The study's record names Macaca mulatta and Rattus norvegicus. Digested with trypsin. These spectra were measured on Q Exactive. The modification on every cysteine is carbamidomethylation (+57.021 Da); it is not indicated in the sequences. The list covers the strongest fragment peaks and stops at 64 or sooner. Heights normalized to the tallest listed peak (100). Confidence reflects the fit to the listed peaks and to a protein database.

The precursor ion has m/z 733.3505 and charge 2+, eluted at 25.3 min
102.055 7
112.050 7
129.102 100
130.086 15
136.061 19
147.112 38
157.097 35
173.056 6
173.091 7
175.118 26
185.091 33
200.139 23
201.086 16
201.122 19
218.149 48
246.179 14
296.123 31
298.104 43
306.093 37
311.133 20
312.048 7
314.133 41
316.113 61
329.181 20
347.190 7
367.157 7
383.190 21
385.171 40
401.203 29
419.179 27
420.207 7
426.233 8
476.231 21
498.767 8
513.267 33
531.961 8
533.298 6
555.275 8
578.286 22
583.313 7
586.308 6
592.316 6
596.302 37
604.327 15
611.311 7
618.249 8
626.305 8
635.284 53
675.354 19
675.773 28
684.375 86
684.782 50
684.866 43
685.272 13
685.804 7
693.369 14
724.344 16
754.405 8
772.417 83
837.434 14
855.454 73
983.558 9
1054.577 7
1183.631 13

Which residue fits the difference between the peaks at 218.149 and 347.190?
The gap comes to 129.041. The residue that fits is glutamate (E), residue mass 129.043.

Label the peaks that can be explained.
imm. E (102.06) | y1-H2O (129.10) | y1-NH3 (130.09) | y1 (147.11) | a2 (157.10) | int EA-CO (173.09) | b2 (185.09) | y2-H2O (200.14) | int EA (201.09) | y2-NH3 (201.12) | y2 (218.15) | b3-H2O (296.12) | b3 (314.13) | y3-H2O (329.18) | y3 (347.19) | b4-H2O (367.16) | b4 (385.17) | int PEAK (426.23) | y4 (476.23) | b5 (513.27) | int PAKEE (555.28) | y11-H3PO4++ (592.32) | b6-H3PO4 (596.30) | y5 (604.33) | b12-H3PO4++ (611.31) | precursor-H2O++ (724.34) | y7-H2O (754.41) | y7 (772.42) | y8-H3PO4 (855.45) | y10-H3PO4 (1054.58) | y11-H3PO4 (1183.63)

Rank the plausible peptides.
SPEAKT[+79.9663]PAKEEAK
Confidence: near certain

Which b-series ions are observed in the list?
b2, b3, b4 and b5.